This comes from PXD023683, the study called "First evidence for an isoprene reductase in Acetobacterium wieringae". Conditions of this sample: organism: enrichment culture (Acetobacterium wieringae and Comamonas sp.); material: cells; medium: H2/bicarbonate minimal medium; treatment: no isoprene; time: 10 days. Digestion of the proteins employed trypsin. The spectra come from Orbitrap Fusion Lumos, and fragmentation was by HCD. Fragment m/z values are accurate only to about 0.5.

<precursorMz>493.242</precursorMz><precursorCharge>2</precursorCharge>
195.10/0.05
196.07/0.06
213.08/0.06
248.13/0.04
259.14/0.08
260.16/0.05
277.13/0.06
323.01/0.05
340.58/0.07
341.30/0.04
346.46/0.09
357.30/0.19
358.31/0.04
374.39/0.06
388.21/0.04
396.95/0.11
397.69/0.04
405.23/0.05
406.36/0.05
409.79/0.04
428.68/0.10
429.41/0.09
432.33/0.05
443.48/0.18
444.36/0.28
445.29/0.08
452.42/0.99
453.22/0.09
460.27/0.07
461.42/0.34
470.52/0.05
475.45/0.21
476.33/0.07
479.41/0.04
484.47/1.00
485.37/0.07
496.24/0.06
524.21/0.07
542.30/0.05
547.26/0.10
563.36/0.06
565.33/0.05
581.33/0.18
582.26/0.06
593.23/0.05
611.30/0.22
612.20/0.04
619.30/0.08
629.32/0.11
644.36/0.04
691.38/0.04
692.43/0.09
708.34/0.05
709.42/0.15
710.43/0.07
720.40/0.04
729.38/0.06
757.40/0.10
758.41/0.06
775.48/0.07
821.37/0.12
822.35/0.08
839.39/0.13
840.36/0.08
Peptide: EM(ox)QHSPIK
Match confidence: 0.99
Modified residues: oxidation on M2; Share of listed intensity explained: 47%; Backbone bonds with an ion: 6 of 7; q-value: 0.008; Precursor neutral mass: 984.469 Da; Residues the ladder does not order: P6-I7
Fragment annotation:
357.30 → y3
444.36 → y4
581.33 → y5
709.42 → y6
428.68 → y7++
277.13 → b2
405.23 → b3
542.30 → b4
629.32 → b5
839.39 → b7
563.36 → y5-H2O
691.38 → y6-H2O
692.43 → y6-NH3
346.46 → y6-H2O++
259.14 → b2-H2O
388.21 → b3-NH3
524.21 → b4-H2O
611.30 → b5-H2O
708.34 → b6-H2O
821.37 → b7-H2O
484.47 → parent-H2O++
358.31 → y3 13C
445.29 → y4 13C
582.26 → y5 13C
710.43 → y6 13C
840.36 → b7 13C